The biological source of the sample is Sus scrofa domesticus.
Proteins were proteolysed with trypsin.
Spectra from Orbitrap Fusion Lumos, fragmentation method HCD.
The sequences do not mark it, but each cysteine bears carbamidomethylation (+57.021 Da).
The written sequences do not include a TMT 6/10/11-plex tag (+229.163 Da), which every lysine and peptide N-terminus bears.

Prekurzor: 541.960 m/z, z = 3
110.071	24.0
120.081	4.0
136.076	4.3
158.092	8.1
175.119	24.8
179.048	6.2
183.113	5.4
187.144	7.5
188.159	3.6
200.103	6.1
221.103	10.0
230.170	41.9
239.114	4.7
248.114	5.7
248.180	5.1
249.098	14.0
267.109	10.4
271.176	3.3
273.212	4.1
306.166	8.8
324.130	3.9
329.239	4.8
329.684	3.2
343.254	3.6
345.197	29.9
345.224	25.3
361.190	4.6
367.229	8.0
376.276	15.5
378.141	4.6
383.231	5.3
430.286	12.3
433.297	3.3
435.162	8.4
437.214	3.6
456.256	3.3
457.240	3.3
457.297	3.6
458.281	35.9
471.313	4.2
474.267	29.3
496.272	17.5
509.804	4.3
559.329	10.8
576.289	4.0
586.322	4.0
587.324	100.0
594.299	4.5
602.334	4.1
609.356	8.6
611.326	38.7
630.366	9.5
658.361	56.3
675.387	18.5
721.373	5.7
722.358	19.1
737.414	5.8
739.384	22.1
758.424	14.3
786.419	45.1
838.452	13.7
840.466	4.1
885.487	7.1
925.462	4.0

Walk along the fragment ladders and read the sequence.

Given a precursor m/z of 541.960 and a charge of 3+, the neutral mass equals 1622.858 Da.

y ions read from the C-terminal end; the starting point is water plus a proton (19.018):
y1 175.119: +156.101 = R
y3 345.224: +170.105 = possibly A + V, or G + L/I (order not shown)
y4 474.267: +129.043 = E
y5 611.326: +137.059 = H
y6 739.384: +128.058 = Q
y7 838.452: +99.068 = V
The last y ion falls 785.41 short of MH+, which corresponds to an unassigned stretch

b ladder, starting at 1.007 for a proton, read from the N-terminus:
b1 345.197: +344.190 = D with the terminal +229.16
b2 458.281: +113.084 = L/I
b3 587.324: +129.043 = E
b4 658.361: +71.037 = A
b5 786.419: +128.058 = Q
b6 885.487: +99.068 = V

So far the sequence reads DLEAQVQHE[gap 170.105]R, with masses in place of the unread parts. L is written for L/I.

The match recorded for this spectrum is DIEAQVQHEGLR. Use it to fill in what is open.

170.105 = GL (calculated 170.106)
Its calculated mass is 1622.858 Da, and the precursor gives 1622.858.

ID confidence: firm, 99%
Matched peaks:
immonium H 110.071
y1-NH3 158.092
y1 175.119
AQ internal 200.103
tag ion 230.170
HE-CO internal 239.114
HE-H2O internal 249.098
HE internal 267.109
y2-NH3 271.176
y5 2+ 306.166
HEG internal 324.130
b1 345.197
y3 345.224
y6-H2O 2+ 361.190
a2 430.286
HEGL internal 437.214
y4-H2O 456.256
y4-NH3 457.240
b2 458.281
y4 474.267
a3 559.329
b3 587.324
y5-NH3 594.299
y5 611.326
a4 630.366
b4 658.361
y6-H2O 721.373
y6-NH3 722.358
y6 739.384
a5 758.424
b5 786.419
y7 838.452
b6 885.487